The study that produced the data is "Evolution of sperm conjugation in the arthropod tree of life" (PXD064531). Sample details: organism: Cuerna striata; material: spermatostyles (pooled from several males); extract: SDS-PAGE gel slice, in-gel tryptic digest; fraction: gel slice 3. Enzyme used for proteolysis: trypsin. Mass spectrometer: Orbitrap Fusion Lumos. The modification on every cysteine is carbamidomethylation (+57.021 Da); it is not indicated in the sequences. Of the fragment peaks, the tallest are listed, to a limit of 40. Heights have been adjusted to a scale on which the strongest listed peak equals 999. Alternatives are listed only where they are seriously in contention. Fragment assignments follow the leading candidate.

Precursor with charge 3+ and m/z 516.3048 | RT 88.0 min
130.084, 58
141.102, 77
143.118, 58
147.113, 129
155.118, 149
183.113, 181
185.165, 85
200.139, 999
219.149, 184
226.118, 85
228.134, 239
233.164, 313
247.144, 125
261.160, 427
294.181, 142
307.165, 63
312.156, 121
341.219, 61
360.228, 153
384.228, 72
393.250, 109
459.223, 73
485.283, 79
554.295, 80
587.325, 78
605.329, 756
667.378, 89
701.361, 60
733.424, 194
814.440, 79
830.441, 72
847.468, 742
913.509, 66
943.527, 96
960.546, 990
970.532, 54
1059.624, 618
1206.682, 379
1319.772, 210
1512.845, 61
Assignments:
* 147.113 = y1 +K
* 294.181 = y2 +F
* 393.250 = y3 +V
* 605.329 = y5 +PD
* 733.424 = y6 +K
* 847.468 = y7 +N
* 960.546 = y8 +I
* 1059.624 = y9 +V
* 1206.682 = y10 +F
* 1319.772 = y11 +L
* 228.134 = b2 +NI
* 341.219 = b3 +L
* 130.084 = y1-NH3
* 587.325 = y5-H2O
* 830.441 = y7-NH3
* 943.527 = y8-NH3
* 200.139 = a2
* 219.149 = int(FV-CO)
* 233.164 = int(LF-CO)
* 247.144 = int(FV)
* 261.160 = int(LF)
* 312.156 = int(PDV)
* 360.228 = int(LFV)
* 459.223 = int(PDVF)
Best candidate: NILFVINKPDVFK
P(correct): 0.99
Alternatives: n/a
Molecular formula: C75H119N17O18 | Precursor mass error: +0.4 ppm | Bond coverage: 10 of 12 | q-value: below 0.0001 | Residues whose order the peaks leave open: N1-I2, P9-D10